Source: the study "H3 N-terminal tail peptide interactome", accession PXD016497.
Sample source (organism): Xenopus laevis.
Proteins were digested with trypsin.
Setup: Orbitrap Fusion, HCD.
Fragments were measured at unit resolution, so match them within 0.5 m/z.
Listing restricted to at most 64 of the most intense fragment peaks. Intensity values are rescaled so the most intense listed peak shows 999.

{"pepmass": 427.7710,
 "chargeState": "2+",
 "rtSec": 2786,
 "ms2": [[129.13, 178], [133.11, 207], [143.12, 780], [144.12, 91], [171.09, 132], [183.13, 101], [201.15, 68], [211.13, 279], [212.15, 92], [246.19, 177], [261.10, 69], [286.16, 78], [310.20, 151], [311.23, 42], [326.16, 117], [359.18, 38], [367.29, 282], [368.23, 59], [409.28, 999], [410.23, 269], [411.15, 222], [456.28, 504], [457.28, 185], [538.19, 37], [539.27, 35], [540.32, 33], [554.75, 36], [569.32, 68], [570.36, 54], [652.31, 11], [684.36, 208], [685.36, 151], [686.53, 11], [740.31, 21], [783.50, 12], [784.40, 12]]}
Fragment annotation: y1-H2O = 129.13, a2 = 143.12, b2 = 171.09, y2 = 246.19, b3 = 286.16, y3 = 359.18, y4 = 456.28, y4 iso1 = 457.28, y5 = 569.32, y6 = 684.36, y7 = 783.50
Putative IDs: {"AVDIPLVK": 0.99}
PTMs: none
Elemental formula: C40H71N9O11
Mass error: +0.2 ppm
Cleavages seen: 6 of 7
Measured neutral mass: 853.527 Da
Order not shown by the fragments: V7-K8